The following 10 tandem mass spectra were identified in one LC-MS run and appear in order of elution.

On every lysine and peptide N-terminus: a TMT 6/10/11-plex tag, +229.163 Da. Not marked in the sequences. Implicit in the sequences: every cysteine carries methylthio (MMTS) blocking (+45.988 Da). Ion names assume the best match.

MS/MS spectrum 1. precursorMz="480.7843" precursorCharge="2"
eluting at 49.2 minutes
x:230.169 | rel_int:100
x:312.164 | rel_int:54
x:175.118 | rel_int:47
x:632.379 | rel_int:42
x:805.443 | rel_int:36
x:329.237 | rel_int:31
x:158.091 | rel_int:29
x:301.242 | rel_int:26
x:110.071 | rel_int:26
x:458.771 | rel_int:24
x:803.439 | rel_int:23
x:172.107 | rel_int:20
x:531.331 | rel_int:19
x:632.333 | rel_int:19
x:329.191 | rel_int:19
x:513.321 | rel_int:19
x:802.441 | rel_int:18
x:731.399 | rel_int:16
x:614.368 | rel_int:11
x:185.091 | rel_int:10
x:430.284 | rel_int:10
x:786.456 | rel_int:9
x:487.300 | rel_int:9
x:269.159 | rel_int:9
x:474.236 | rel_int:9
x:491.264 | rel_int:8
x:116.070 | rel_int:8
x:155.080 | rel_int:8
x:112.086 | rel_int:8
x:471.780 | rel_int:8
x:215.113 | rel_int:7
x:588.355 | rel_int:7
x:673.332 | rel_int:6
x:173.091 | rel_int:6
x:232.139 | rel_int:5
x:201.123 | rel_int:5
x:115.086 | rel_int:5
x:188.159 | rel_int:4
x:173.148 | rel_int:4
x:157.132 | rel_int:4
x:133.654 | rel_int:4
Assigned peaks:
y1 +R	175.12
y2 +G	232.14
y3 +P	329.19
y6 +TTT	632.33
b1 +V	329.24
b2 +T	430.28
b3 +T	531.33
b4 +T	632.38
b6 +PG	786.46
y1-NH3	158.09
y2-NH3	215.11
y3-NH3	312.16
b3-H2O	513.32
b4-H2O	614.37
a1	301.24
parent-H2O(2+)	471.78
int PG	155.08
immonium R-NH3	112.09
cleaved tag	230.17
Putative peptide: VTTTPGR (prob. 0.99)
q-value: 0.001

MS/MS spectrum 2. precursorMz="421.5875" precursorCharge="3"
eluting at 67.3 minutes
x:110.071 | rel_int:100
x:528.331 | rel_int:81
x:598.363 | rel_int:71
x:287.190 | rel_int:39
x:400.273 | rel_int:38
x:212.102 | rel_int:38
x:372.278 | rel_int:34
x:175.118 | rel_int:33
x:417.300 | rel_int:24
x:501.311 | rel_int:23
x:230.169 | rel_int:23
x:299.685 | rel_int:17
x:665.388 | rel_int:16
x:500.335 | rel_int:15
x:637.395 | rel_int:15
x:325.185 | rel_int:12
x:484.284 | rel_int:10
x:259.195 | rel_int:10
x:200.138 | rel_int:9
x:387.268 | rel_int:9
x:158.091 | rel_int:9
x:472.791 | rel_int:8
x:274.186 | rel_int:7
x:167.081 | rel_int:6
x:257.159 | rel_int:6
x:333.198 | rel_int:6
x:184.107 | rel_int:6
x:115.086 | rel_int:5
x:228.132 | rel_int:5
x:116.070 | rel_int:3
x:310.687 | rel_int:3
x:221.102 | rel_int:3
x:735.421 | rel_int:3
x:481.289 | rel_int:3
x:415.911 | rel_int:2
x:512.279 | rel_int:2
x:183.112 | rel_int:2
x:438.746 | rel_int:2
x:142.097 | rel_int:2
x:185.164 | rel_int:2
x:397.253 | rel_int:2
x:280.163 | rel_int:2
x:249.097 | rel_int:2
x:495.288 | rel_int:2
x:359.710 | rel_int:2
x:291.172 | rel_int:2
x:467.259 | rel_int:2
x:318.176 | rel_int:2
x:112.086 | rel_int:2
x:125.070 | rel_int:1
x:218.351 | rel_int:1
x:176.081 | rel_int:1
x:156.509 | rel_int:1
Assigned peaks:
y1 +R	175.12
y2 +V	274.19
y3 +I	387.27
y4 +N	501.31
y5 +P	598.36
y5(2+)	299.69
y6 +H	735.42
b1 +G	287.19
b2 +L	400.27
b3 +Q	528.33
b4 +H	665.39
b4(2+)	333.20
b6(2+) +PN	438.75
b7(2+) +I	495.29
y1-NH3	158.09
y2-NH3	257.16
y4-NH3	484.28
y5-NH3(2+)	291.17
a1	259.20
a2	372.28
a3	500.34
a4	637.40
parent-NH3(3+)	415.91
int PN-CO	184.11
int NI-CO	200.14
int PN	212.10
int NI	228.13
int PNI	325.19
immonium H	110.07
immonium R-NH3	112.09
cleaved tag	230.17
Putative peptide: GLQHPNIVR (prob. 0.99)
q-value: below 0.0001

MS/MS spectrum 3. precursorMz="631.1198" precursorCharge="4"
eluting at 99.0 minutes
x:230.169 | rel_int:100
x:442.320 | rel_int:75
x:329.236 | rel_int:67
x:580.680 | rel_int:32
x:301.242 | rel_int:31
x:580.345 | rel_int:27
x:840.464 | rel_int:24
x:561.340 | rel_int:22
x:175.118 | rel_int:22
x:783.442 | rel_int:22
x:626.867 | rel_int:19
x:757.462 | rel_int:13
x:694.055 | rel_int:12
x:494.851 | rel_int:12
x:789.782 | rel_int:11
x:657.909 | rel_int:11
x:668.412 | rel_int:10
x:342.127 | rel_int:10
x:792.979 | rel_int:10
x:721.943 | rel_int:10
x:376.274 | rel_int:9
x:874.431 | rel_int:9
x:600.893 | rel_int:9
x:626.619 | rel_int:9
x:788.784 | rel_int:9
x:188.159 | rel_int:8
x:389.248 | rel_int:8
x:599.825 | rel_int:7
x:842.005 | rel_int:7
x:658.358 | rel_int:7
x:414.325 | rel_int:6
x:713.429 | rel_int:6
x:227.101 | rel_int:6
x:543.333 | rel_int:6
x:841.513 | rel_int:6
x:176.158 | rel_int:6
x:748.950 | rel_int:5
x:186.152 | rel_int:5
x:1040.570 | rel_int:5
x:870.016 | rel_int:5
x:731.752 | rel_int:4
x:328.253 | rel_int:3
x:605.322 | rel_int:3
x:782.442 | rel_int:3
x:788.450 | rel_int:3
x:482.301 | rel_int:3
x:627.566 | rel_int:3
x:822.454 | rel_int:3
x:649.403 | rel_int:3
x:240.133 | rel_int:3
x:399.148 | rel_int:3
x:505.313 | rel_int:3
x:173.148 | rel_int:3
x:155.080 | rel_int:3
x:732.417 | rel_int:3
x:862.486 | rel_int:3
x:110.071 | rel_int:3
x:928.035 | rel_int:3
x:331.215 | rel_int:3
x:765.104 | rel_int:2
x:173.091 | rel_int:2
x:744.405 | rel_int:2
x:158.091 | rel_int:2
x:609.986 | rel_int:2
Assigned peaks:
y1 +R	175.12
y4(2+) +KVK	494.85
y6(2+) +PD	600.89
y7(2+) +N	657.91
y8(2+) +Q	721.94
y9(2+) +A	757.46
y9(3+)	505.31
y10(2+) +A	792.98
y11(2+) +P	841.51
y11(3+)	561.34
y12(2+) +G	870.02
y12(3+)	580.35
y15(2+) +PED	1040.57
y15(3+)	694.06
y16(3+) +I	731.75
b1 +V	329.24
b2 +I	442.32
b4 +PE	668.41
b5 +D	783.44
b6 +G	840.46
y1-NH3	158.09
y7-NH3(2+)	649.40
y8-NH3(2+)	713.43
y9-NH3(2+)	748.95
b6-H2O	822.45
a1	301.24
a2	414.33
parent-H2O(4+)	626.62
parent-NH3(4+)	626.87
int GP	155.08
int PE	227.10
int PAA	240.13
int PED	342.13
int PEDG	399.15
cleaved tag	230.17
y12(3+) iso1	580.68
Putative peptide: VIPEDGPAAQNPDKVKR (prob. 0.99)
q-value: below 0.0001

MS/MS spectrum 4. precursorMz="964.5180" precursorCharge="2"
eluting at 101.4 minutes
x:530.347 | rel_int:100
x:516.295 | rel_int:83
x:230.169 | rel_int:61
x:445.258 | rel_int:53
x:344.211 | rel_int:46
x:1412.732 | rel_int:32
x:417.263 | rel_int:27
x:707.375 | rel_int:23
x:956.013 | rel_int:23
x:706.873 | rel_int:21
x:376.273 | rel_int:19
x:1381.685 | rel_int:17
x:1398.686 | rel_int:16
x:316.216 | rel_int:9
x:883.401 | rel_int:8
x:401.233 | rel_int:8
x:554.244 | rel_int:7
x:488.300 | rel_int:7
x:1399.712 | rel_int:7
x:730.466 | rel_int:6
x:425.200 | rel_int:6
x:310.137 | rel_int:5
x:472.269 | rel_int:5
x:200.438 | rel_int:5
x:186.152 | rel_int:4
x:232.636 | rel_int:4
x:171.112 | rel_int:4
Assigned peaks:
y1 +K	376.27
y3 +PG	530.35
y5 +TV	730.47
y11	1412.73
y11(2+)	706.87
b1 +N	344.21
b2 +T	445.26
b3 +A	516.30
b11	1398.69
a1	316.22
a2	417.26
a3	488.30
int PPTE	425.20
int PPTEE	554.24
cleaved tag	230.17
y11(2+) iso1	707.38
Putative peptide: NTAPPTEEETVPGK (prob. 0.90)
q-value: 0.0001

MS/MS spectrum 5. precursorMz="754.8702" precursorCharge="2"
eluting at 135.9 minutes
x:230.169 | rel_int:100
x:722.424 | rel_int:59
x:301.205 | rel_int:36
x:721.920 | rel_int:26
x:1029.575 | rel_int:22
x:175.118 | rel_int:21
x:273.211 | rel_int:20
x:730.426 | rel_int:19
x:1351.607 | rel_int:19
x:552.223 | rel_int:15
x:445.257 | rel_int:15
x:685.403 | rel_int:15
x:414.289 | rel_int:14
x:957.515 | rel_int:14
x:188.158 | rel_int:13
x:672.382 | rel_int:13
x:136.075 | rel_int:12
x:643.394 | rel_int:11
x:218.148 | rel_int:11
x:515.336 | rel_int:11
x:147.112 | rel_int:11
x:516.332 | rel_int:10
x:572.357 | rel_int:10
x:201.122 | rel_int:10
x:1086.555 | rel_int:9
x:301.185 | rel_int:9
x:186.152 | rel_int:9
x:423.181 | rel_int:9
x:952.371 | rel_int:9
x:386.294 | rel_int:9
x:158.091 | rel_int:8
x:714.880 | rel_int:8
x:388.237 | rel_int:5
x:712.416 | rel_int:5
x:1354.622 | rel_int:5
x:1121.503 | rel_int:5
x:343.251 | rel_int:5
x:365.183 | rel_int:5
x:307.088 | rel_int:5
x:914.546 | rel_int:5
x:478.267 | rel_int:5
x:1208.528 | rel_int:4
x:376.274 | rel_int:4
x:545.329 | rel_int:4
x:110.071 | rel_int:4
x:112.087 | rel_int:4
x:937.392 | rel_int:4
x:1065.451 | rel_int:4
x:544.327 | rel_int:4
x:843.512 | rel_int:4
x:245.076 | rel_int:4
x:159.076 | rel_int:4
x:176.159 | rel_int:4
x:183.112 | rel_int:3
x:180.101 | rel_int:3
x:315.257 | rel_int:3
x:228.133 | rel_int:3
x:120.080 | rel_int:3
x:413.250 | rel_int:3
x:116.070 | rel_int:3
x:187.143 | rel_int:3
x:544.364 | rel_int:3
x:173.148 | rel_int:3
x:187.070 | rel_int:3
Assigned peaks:
y1 +R	175.12
y3 +VC	423.18
y4 +E	552.22
y10	1121.50
y11 +S	1208.53
b1 +A	301.21
b2 +S	388.24
b3 +G	445.26
b4 +V	544.33
b5 +Q	672.38
b8 +VAD	957.52
b9 +E	1086.56
y1-NH3	158.09
y2-NH3	307.09
a1	273.21
a4	516.33
immonium R-NH3	112.09
cleaved tag	230.17
Putative peptide: ASGVQVADEVCR (prob. 0.99)
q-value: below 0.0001

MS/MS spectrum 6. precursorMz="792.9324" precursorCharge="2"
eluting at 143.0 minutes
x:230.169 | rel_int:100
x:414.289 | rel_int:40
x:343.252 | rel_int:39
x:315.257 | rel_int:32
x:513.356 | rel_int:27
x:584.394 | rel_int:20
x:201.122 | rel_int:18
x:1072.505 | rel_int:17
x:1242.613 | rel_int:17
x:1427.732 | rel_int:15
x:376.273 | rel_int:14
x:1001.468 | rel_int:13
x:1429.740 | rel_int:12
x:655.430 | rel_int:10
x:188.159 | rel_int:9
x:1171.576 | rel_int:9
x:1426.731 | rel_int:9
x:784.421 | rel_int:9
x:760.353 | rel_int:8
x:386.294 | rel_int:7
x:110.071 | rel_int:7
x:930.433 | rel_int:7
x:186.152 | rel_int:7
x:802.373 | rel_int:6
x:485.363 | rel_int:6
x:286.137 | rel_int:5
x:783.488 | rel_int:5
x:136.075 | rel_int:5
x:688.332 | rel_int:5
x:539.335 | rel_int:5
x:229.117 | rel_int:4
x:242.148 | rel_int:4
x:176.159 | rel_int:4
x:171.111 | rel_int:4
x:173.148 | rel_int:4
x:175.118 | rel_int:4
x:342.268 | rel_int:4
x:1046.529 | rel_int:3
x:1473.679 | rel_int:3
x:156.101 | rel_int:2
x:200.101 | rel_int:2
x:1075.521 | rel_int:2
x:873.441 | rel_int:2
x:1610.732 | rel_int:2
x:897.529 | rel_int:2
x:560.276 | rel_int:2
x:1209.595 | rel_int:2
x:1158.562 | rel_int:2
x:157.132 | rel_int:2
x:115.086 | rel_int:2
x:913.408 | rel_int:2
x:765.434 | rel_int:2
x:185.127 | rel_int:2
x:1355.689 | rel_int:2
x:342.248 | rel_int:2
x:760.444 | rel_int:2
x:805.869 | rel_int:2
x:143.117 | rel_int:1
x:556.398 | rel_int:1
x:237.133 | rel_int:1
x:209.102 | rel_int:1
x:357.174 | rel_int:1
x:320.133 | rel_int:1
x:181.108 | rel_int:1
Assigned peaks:
y1 +K	376.27
y2 +Y	539.34
y3 +C	688.33
y4 +N	802.37
y5 +Q	930.43
y6 +A	1001.47
y7 +A	1072.51
y8 +V	1171.58
y9 +A	1242.61
b1 +I	343.25
b2 +A	414.29
b3 +V	513.36
b4 +A	584.39
b5 +A	655.43
b6 +Q	783.49
b7 +N	897.53
b8 +C	1046.53
b9 +Y	1209.60
y5-NH3	913.41
a1	315.26
a2	386.29
a3	485.36
a4	556.40
parent-NH3(2+)	784.42
int AV-CO	143.12
int AV	171.11
int AQ	200.10
int AVA	242.15
immonium Y	136.08
cleaved tag	230.17
Putative peptide: IAVAAQNCYK (prob. 0.99)
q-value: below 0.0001

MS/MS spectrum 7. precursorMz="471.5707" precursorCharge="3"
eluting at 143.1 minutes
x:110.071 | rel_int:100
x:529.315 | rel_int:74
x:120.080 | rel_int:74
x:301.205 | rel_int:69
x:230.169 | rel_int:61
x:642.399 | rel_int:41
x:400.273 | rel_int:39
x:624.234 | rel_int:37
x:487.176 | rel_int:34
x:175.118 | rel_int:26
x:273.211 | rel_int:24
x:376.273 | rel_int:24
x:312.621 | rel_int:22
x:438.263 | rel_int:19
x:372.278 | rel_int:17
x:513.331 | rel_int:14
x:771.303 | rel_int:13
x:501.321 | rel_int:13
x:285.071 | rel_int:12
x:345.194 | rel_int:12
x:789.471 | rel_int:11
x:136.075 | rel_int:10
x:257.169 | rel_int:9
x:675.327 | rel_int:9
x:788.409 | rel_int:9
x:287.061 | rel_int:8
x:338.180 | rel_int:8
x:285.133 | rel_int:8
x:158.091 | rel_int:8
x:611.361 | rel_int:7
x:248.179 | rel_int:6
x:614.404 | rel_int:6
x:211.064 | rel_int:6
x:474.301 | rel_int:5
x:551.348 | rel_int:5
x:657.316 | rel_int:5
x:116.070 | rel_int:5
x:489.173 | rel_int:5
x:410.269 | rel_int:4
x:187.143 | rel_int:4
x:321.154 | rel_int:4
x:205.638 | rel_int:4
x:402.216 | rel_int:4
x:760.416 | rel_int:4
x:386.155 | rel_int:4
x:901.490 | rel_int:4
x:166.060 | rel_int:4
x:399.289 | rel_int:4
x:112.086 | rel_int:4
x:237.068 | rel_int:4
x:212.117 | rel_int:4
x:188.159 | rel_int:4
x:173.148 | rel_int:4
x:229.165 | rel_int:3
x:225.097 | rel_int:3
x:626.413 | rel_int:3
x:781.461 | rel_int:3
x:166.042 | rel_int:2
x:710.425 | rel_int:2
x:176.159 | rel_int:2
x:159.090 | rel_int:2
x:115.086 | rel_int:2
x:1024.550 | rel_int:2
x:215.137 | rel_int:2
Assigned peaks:
y1 +R	175.12
y2 +Y	338.18
y3 +C	487.18
y4 +H	624.23
y4(2+)	312.62
y5 +F	771.30
y5(2+)	386.16
b1 +A	301.21
b2 +V	400.27
b3 +E	529.32
b4 +L	642.40
b5 +F	789.47
y1-NH3	158.09
y2-NH3	321.15
a1	273.21
a2	372.28
a3	501.32
a4	614.40
int FH	285.13
int HC	287.06
immonium H	110.07
immonium R-NH3	112.09
immonium F	120.08
immonium Y	136.08
cleaved tag	230.17
Putative peptide: AVELFHCYR (prob. 0.99)
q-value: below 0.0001

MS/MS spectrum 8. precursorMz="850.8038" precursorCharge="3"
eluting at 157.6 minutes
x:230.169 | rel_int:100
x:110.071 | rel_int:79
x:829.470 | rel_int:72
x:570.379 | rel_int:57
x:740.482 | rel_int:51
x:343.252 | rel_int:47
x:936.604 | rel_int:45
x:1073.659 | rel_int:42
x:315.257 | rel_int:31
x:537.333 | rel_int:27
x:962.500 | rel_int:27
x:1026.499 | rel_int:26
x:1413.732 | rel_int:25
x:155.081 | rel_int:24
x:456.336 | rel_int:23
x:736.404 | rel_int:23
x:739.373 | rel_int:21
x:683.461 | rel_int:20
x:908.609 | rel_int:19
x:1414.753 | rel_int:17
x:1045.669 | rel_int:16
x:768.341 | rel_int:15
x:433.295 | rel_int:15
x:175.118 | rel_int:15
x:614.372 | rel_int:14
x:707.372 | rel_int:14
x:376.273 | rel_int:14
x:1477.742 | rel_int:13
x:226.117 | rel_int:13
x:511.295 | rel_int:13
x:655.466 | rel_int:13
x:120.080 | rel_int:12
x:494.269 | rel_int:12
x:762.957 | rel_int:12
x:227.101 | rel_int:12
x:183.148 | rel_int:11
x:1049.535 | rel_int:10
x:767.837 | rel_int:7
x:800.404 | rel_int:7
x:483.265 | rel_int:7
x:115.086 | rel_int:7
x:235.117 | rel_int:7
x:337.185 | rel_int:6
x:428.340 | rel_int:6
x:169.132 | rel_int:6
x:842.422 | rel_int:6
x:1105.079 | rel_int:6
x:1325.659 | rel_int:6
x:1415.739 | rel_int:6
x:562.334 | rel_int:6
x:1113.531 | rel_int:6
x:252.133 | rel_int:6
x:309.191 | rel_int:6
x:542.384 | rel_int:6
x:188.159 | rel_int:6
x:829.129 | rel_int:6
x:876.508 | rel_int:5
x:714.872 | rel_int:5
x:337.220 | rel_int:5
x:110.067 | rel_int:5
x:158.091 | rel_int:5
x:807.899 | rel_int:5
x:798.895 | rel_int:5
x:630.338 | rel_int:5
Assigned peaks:
y1 +R	175.12
y7	800.40
y9 +PE	1026.50
y10 +S	1113.53
y14	1477.74
y14(2+)	739.37
y15(2+) +H	807.90
b1 +I	343.25
b2 +I	456.34
b3 +N	570.38
b4 +L	683.46
b5 +G	740.48
b7 +PV	936.60
b8 +H	1073.66
b8(2+)	537.33
b10(2+) +PG	614.37
b13(2+) +PLS	762.96
y1-NH3	158.09
y5-CH4SO	511.30
y7-CH4SO	736.40
y9-CH4SO	962.50
y10-CH4SO	1049.54
y14-CH4SO	1413.73
y14-CH4SO(2+)	707.37
y15-H2O(2+)	798.90
a1	315.26
a2	428.34
a3	542.38
a4	655.47
a7	908.61
a8	1045.67
parent-CH4SO(3+)	829.47
int GP	155.08
int PQ	226.12
int PE	227.10
int HP	235.12
int PGP	252.13
immonium H	110.07
cleaved tag	230.17
Putative peptide: IINLGPVHPGPLSPEPQPM(+15.99)GVR (prob. 0.99)
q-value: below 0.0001

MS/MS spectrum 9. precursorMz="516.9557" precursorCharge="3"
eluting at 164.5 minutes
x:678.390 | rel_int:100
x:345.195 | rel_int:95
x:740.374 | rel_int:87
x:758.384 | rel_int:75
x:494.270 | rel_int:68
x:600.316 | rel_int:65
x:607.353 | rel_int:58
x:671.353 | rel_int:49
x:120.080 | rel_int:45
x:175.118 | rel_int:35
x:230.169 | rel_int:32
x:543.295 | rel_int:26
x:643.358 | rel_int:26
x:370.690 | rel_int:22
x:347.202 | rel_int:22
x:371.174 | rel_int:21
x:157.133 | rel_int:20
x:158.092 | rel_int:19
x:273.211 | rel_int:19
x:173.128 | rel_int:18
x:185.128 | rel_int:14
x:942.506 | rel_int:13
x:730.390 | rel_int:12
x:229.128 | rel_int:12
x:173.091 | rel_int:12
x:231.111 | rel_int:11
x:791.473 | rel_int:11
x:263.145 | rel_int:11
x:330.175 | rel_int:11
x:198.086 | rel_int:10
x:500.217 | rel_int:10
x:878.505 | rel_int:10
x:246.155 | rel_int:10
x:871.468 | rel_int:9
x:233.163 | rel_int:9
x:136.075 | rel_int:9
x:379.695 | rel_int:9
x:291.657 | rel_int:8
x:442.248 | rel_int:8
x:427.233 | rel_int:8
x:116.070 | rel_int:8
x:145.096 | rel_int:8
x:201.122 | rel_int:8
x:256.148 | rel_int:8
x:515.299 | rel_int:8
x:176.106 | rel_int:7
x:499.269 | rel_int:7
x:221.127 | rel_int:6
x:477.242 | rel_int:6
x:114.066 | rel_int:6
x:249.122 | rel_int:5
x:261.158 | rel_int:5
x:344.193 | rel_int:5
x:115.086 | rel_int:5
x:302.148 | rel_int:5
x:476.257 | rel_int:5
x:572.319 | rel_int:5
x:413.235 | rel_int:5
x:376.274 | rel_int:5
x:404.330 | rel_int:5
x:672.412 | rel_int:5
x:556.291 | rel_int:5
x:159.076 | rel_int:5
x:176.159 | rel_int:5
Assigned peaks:
y1 +R	175.12
y2 +A	246.16
y3 +T	347.20
y4 +F	494.27
y5 +L	607.35
y6 +A	678.39
y7 +I	791.47
y8 +S	878.51
b1 +D	345.20
b2 +P	442.25
b3 +T	543.30
b4 +G	600.32
b5 +A	671.35
b6 +S	758.38
b7 +I	871.47
b8 +A	942.51
y1-NH3	158.09
y2-NH3	229.13
y3-NH3	330.18
y4-H2O	476.26
y4-NH3	477.24
b6-H2O	740.37
a3	515.30
a4	572.32
a5	643.36
a6	730.39
int TA-CO	145.10
int IA-CO	157.13
int TG	159.08
int TA	173.09
int SI-CO	173.13
int IA	185.13
int SI	201.12
int FT-CO	221.13
int FT-H2O	231.11
int LF-CO	233.16
int FT	249.12
int LF	261.16
immonium F	120.08
cleaved tag	230.17
Putative peptide: DPTGASIALFTAR (prob. 0.99)
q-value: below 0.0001

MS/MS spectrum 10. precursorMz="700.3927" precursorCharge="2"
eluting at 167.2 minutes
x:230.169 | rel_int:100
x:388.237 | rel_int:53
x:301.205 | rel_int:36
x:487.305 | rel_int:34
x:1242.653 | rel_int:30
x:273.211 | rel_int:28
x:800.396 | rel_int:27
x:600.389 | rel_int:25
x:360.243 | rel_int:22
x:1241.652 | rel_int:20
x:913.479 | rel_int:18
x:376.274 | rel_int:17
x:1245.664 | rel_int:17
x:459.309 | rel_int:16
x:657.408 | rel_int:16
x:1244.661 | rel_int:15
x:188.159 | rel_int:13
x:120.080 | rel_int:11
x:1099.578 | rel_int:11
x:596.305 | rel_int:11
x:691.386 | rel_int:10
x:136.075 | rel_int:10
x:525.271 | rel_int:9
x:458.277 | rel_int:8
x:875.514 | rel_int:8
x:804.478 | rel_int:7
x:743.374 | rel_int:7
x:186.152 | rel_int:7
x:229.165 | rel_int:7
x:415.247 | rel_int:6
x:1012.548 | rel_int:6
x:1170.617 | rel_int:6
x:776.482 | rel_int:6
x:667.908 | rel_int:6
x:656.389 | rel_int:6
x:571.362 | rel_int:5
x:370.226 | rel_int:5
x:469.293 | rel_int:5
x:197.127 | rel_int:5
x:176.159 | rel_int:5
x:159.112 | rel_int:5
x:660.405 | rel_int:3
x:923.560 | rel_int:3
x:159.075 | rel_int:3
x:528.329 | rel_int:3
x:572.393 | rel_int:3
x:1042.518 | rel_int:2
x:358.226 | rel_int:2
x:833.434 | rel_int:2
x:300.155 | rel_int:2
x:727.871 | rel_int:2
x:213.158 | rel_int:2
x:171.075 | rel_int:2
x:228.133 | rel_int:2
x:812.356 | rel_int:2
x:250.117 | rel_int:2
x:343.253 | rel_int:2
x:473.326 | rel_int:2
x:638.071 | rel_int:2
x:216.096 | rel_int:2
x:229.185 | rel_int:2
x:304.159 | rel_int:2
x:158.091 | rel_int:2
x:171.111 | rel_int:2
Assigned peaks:
y1 +K	376.27
y2 +C	525.27
y3 +A	596.31
y4 +F	743.37
y5 +G	800.40
y6 +L	913.48
y7 +V	1012.55
y8 +S	1099.58
b1 +A	301.21
b2 +S	388.24
b3 +V	487.31
b4 +L	600.39
b5 +G	657.41
b6 +F	804.48
b7 +A	875.51
b2-H2O	370.23
b3-H2O	469.29
a1	273.21
a2	360.24
a3	459.31
a4	572.39
a6	776.48
parent-H2O(2+)	691.39
int LG	171.11
int VL	213.16
immonium F	120.08
cleaved tag	230.17
Putative peptide: ASVLGFACK (prob. 0.99)
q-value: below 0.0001

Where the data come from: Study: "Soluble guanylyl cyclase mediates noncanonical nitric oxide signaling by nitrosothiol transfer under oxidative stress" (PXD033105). Species in the dataset: Mus musculus and Rattus norvegicus. The study asks how soluble guanylyl cyclase (GC1) alpha subunit transfers nitrosothiols to other proteins (transnitrosation) under oxidative stress, including to oxidized thioredoxin 1 and RhoA. Cysteine S-nitrosation targets were identified by TMT-labelled quantitative proteomics with biotin-switch enrichment of modified peptides. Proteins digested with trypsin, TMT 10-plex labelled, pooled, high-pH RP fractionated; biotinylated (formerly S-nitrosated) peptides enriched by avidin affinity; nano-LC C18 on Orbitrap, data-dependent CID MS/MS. Proteolysis was carried out with trypsin. Mass spectrometer: Q Exactive HF.